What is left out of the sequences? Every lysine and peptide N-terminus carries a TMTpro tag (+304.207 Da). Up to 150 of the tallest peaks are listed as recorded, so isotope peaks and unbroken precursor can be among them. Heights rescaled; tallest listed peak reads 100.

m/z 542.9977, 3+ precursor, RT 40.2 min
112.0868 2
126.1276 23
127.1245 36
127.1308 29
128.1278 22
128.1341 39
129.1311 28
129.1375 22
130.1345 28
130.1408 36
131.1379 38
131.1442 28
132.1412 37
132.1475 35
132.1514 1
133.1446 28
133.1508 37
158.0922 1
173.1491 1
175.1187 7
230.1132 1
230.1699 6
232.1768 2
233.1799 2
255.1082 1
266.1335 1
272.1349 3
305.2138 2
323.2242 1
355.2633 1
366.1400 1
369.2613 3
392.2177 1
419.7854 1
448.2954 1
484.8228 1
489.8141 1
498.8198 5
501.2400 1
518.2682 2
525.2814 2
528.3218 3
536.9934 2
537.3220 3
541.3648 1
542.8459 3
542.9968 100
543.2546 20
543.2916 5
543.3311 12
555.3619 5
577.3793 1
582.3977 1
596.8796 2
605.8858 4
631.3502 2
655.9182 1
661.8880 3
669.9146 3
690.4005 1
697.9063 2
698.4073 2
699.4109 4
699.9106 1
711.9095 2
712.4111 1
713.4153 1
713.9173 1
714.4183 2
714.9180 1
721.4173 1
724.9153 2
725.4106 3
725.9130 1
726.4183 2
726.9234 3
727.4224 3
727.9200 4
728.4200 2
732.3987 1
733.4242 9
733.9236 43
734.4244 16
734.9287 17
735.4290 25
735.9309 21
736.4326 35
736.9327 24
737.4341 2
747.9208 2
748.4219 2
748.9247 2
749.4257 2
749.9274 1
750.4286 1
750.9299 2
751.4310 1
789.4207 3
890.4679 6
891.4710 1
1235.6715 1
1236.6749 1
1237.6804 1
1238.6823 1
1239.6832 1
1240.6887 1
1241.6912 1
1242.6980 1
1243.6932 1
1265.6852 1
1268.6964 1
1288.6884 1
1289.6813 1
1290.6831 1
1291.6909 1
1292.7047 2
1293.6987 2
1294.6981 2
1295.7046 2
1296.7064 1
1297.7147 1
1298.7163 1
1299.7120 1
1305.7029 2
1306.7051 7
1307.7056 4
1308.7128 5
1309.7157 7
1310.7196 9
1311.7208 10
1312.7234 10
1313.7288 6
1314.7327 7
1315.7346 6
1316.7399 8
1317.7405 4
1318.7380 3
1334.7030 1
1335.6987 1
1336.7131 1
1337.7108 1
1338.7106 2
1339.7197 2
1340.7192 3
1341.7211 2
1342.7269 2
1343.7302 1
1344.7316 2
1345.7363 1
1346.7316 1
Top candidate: KTGTLTQNR
Posterior probability: 0.99
Not ruled out: none in contention
Modifications: only the fixed ones; Formula: C57[13C]14H125N17[15N]4O21; Mass error: +0.2 ppm; Order not fixed by the main ion series: none
Fragment matches: 542.9968 is precursor^3, 128.1341 is tag reporter, 131.1379 is tag reporter, 133.1508 is tag reporter, 132.1412 is tag reporter, 127.1245 is tag reporter, 130.1408 is tag reporter, 132.1475 is tag reporter, 127.1308 is tag reporter, 131.1442 is tag reporter, 133.1446 is tag reporter, 130.1345 is tag reporter, 129.1311 is tag reporter, 126.1276 is tag reporter, 128.1278 is tag reporter, 129.1375 is tag reporter, 543.3311 is precursor^3 isotope, 175.1187 is y1, 890.4679 is y8, 555.3619 is b5^2, 498.8198 is b4^2, 605.8858 is b6^2, 789.4207 is y7, 369.2613 is b1^2, 669.9146 is b7^2, 272.1349 is y2-17, 537.3220 is precursor-17^3, 596.8796 is b6-18^2, 305.2138 is tag ion, 536.9934 is precursor-18^3, 112.0868 is imm R-17, 518.2682 is y4, 631.3502 is y5, 158.0922 is y1-17, 448.2954 is b3^2, 891.4710 is y8 isotope, 419.7854 is b2^2, 732.3987 is y6, 132.1514 is tag reporter, 489.8141 is b4-18^2, 501.2400 is y4-17

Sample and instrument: This sample is of Homo sapiens origin. Conditions of this sample: strain: SK-MEL-28; material: melanoma cells. The protease here was trypsin. Acquired on Orbitrap Exploris 480 with HCD.